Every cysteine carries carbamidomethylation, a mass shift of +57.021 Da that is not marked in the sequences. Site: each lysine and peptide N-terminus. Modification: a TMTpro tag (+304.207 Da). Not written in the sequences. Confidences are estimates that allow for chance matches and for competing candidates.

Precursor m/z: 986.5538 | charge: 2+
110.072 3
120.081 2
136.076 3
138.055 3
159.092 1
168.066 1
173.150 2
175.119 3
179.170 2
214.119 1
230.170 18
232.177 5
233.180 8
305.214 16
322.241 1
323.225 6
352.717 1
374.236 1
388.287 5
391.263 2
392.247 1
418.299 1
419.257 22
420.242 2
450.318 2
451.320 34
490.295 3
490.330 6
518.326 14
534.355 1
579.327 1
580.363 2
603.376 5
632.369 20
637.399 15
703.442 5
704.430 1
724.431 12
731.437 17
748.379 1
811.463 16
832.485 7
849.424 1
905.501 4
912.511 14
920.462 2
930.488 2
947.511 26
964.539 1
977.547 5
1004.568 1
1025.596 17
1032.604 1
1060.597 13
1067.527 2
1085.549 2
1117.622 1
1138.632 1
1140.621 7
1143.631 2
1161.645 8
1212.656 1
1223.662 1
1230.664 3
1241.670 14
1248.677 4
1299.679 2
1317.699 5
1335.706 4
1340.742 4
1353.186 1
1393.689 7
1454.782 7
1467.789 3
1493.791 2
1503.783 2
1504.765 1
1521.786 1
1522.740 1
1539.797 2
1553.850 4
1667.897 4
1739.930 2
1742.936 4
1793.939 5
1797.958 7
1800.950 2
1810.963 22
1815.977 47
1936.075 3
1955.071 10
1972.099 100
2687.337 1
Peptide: NVNVTDLTSSWK (high, 99%)
Modified residues: only the fixed ones
Chemical formula: C75[13C]14H144N18[15N]4O27
Bonds covered: 11 of 11
Taxon: Python bivittatus
Observed mass: 1971.093 Da
Order not shown by the fragments: none
Peak assignments:
159.092  immonium W
214.119  internal-VN
305.214  tag ion
391.263  a1
419.257  b1
451.320  y1
490.330  a2
518.326  b2
632.369  b3
637.399  y2
703.442  a4
724.431  y3
731.437  b4
811.463  y4
832.485  b5
912.511  y5
930.488  b6-17
947.511  b6
977.547  precursor-18^2
1025.596  y6
1032.604  a7
1060.597  b7
1140.621  y7
1143.631  b8-18
1161.645  b8
1223.662  y8-18
1230.664  b9-18
1241.670  y8
1248.677  b9
1317.699  b10-18
1335.706  b10
1340.742  y9
1454.782  y10
1493.791  a11
1503.783  b11-18
1504.765  b11-17
1521.786  b11
1553.850  y11
1972.099  precursor

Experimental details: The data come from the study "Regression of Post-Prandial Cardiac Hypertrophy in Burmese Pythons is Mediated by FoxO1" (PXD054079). Sample species: Python bivittatus. Sample details: material: heart ventricle tissue; mixed: pooled feeding timepoints (TMT multiplex). Proteins were subjected to digestion with trypsin. Measured on Q Exactive HF-X. Peaks come from MaxQuant's processed lists, in which most multiply charged fragments are given as 1+.